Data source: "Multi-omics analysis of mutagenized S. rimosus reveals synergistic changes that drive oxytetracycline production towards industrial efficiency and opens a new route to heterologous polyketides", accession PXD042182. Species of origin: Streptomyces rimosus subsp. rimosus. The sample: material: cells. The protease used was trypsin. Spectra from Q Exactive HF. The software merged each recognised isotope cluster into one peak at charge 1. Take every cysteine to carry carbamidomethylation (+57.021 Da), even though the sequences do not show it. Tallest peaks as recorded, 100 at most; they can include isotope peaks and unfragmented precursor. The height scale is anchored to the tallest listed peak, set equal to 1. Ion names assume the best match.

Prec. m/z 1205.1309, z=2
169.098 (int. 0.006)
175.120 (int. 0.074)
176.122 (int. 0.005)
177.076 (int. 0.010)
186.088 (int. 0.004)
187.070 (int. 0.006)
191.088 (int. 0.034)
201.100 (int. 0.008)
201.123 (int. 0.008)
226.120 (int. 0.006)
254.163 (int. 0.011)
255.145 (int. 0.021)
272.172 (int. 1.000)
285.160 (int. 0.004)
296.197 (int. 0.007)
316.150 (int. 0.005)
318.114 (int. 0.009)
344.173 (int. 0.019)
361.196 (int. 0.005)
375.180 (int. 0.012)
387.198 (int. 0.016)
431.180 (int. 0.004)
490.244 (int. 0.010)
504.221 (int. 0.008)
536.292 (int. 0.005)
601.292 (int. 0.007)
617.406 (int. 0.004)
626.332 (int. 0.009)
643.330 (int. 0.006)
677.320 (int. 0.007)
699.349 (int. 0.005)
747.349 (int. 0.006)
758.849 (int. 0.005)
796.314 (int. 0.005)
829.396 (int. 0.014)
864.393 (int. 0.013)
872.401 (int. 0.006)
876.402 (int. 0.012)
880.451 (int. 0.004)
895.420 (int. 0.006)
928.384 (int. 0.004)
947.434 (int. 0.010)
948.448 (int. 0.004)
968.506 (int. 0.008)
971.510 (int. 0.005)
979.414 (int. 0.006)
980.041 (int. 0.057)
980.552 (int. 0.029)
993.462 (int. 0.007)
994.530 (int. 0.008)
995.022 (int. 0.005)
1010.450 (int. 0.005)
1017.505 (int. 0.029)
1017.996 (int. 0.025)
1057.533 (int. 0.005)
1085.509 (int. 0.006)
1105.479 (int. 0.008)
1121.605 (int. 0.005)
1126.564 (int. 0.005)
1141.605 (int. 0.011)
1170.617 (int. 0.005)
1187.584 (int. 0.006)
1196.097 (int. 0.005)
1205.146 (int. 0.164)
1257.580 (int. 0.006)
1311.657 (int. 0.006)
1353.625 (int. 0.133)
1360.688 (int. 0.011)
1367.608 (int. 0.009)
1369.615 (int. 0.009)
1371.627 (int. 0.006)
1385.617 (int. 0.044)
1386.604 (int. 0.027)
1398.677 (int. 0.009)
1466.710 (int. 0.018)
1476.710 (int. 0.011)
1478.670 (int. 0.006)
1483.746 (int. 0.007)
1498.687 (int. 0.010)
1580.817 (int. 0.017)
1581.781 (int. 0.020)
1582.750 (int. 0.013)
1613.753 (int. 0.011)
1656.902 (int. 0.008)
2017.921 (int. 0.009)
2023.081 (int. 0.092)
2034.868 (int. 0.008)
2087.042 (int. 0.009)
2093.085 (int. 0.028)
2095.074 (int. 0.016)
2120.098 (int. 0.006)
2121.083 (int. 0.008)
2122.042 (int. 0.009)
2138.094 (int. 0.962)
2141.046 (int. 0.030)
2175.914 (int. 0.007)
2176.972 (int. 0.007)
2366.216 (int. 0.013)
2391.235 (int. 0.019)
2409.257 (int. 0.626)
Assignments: y1 at 175.120; y2 at 272.172; y3 at 387.198; y5 at 601.292; y7 at 829.396; y18 2+ at 971.510; b20 at 2023.081; b21 at 2138.094; y2-H2O at 254.163; y2-NH3 at 255.145; b21-H2O at 2120.098; prec at 2409.257; int SL at 201.123; int PVV at 296.197; y1 13C at 176.122
Putative peptide: TGLPVVVNTSLNTAGRPMVDDPR (prob. 60%)